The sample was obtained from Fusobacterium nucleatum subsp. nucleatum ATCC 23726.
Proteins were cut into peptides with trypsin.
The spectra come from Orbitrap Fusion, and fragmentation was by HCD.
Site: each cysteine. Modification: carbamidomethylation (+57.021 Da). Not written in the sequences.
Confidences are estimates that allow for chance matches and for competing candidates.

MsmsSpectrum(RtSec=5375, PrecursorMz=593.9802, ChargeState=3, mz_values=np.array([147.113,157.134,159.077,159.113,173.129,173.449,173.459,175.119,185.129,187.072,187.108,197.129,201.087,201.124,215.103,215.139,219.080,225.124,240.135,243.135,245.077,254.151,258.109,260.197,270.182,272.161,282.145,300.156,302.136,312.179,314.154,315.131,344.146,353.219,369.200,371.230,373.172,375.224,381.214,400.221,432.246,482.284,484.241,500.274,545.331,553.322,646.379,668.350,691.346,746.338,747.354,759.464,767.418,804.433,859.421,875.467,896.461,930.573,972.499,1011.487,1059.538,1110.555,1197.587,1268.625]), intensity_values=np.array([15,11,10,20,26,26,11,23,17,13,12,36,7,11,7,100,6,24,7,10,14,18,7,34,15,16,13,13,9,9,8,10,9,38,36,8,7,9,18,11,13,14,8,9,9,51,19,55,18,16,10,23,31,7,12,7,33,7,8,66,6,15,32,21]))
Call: EIGVIASVDEVDAIGHR
Probability: 99%
Also possible: -
PTMs: none
Molecular formula: C76H126N22O27
Mass error: +1.4 ppm
Matched intensity: 62%
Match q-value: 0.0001
Protein match: Acetate kinase (ackA, Q8RED7)
Position in protein: 76-92
Protein's organism: Fusobacterium nucleatum
Neutral mass: 1778.919 Da
Stretches of unproven order: E1-I2, V4-I5
Fragment ions: a2 (215.14) | y9 (1011.49) | y6 (668.35) | y5 (553.32) | y3 (369.20) | y8 (896.46) | y11 (1197.59) | y7 (767.42) | b2-H2O (225.12) | y1 (175.12) | y12 (1268.63) | int(SV-CO) (159.11) | b4-H2O (381.21) | int(IA) (185.13) | a3 (272.16) | y10 (1110.56) | int(IGV) (270.18) | int(DE) (245.08) | y4 (482.28) | int(DA) (187.07) | b3 (300.16) | b3-H2O (282.15) | int(SV) (187.11) | int(IA-CO) (157.13) | b2 (243.14) | int(AS) (159.08) | y2 (312.18) | int(SVD) (302.14) | int(VDE) (344.15) | int(VIAS) (371.23) | int(VD) (215.10) | int(ASVD) (373.17)